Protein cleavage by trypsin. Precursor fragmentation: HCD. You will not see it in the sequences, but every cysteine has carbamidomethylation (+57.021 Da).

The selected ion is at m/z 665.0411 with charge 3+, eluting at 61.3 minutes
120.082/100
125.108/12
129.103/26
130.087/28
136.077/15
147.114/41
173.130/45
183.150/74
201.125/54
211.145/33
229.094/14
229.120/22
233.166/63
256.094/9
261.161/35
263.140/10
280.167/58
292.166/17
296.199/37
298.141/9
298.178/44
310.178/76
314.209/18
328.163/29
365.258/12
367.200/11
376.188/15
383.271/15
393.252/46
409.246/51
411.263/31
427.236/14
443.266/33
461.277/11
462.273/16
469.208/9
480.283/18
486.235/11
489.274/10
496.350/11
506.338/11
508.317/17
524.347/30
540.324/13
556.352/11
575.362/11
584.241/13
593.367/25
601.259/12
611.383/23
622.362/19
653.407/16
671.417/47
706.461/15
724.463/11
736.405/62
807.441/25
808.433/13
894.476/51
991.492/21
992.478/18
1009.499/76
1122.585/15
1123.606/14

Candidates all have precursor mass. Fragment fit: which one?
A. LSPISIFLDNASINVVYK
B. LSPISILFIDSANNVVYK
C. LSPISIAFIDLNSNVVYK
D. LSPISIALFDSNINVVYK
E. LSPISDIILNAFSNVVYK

B - LSPISILFIDSANNVVYK. Matched ions (b and y): 10 for A, 15 for B, 9 for C, 9 for D and 8 for E.

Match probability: 0.98
Identified fragments: 147.114 y1+; 310.178 y2+; 409.246 y3+; 508.317 y4+; 622.362 y5+; 736.405 y6+; 807.441 y7+; 894.476 y8+; 1009.499 y9+; 1122.585 y10+; 201.125 b2+; 298.178 b3+; 411.263 b4+; 611.383 b6+; 724.463 b7+; 129.103 y1-H2O+; 130.087 y1-NH3+; 292.166 y2-H2O+; 991.492 y9-H2O+; 992.478 y9-NH3+; 280.167 b3-H2O+; 393.252 b4-H2O+; 480.283 b5-H2O+; 593.367 b6-H2O+; 706.461 b7-H2O+; 173.130 a2+; 183.150 internal-PI-CO; 211.145 internal-PI; 229.094 internal-NN; 229.120 internal-ID; 233.166 internal-LF-CO; 261.161 internal-LF; 263.140 internal-VY; 296.199 internal-ISI-H2O; 314.209 internal-ISI; 328.163 internal-NNV; 376.188 internal-FID; 427.236 internal-NNVV; 461.277 internal-SILF; 489.274 internal-LFID; 524.347 internal-PISIL; 671.417 internal-PISILF; 120.082 immonium F; 136.077 immonium Y